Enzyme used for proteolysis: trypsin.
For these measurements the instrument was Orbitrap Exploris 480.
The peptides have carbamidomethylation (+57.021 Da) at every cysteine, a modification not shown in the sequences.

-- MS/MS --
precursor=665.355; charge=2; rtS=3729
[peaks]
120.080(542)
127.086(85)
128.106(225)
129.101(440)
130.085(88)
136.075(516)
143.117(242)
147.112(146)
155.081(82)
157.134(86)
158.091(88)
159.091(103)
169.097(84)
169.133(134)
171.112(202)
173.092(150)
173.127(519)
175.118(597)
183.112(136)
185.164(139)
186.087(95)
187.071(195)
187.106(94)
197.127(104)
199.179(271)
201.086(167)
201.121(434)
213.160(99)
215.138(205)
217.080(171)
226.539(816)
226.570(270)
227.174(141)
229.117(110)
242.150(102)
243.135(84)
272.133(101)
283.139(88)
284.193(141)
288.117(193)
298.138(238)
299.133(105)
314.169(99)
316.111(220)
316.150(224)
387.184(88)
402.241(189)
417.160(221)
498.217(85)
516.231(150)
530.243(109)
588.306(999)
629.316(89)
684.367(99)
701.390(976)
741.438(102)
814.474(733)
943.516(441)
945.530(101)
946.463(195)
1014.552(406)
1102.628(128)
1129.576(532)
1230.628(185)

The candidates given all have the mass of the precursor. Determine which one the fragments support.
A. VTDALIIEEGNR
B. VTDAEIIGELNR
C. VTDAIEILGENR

Pick B, VTDAEIIGELNR. Compare the matched b and y ions: 8 for A, 14 for B and 11 for C.

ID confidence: very strong
Interpreted peaks: internal IG-CO = 143.117 | y1-NH3 = 158.091 | internal IG = 171.112 | internal AE-CO = 173.092 | a2 = 173.127 | y1 = 175.118 | b2-H2O = 183.112 | internal DA = 187.071 | internal II-CO = 199.179 | internal AE = 201.086 | b2 = 201.121 | internal TD = 217.080 | internal II = 227.174 | y2-NH3 = 272.133 | internal IIG = 284.193 | internal TDA = 288.117 | b3-H2O = 298.138 | internal AEI = 314.169 | internal DAE = 316.111 | b3 = 316.150 | b4 = 387.184 | y3 = 402.241 | internal TDAE = 417.160 | b5-H2O = 498.217 | b5 = 516.231 | y5 = 588.306 | b6 = 629.316 | y6-NH3 = 684.367 | y6 = 701.390 | y7 = 814.474 | y8 = 943.516 | y9 = 1014.552 | y10 = 1129.576 | y11 = 1230.628